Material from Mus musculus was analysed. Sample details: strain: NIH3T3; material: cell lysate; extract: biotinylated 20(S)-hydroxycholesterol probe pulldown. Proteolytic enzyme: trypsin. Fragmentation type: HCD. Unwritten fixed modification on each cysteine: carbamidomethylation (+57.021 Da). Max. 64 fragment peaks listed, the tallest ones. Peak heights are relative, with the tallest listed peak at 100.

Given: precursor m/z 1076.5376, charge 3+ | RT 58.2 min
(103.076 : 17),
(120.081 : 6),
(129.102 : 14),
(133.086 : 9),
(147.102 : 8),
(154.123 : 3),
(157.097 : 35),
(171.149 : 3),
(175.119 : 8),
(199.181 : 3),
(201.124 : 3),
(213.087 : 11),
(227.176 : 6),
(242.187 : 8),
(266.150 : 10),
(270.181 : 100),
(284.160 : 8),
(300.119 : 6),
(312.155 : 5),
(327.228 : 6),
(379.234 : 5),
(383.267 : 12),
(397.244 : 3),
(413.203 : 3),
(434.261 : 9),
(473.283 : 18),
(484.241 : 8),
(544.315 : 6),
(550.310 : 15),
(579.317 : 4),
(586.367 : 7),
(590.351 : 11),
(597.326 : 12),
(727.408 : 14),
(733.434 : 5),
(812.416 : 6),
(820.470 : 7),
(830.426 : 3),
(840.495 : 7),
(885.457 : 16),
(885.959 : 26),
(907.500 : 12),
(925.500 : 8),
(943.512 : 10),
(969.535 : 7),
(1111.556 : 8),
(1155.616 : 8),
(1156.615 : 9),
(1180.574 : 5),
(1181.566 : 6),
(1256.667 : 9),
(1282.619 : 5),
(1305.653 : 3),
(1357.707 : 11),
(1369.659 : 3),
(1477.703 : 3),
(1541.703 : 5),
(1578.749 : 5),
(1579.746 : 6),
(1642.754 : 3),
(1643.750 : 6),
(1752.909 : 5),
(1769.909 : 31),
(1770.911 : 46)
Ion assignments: 175.119 y1; 473.283 y4; 586.367 y5; 733.434 y6; 820.470 y7; 907.500 y8; 1111.556 y10; 1282.619 y12; 1369.659 y13; 1541.703 y15; 1642.754 y16; 830.426 b8; 943.512 b9; 1305.653 y13-64; 1477.703 y15-64; 1578.749 y16-64; 213.087 b2-18; 312.155 b3-18; 484.241 b5-18; 597.326 b6-18; 812.416 b8-18; 925.500 b9-18; 266.150 int. PVS-18; 284.160 int. PVS; 397.244 int. IPVS; 544.315 int. PVSIF; 120.081 immonium F; 1579.746 y16-64 iso1; 1643.750 y16 iso1
Peptide call: ETVATLSQIPVSIFVTGDSGNGM(ox)SSFINALR
P(correct): 90%
Chemical formula: C140H227N37O48S; Bond coverage: 13 of 30; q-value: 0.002; Neutral mass: 3226.591 Da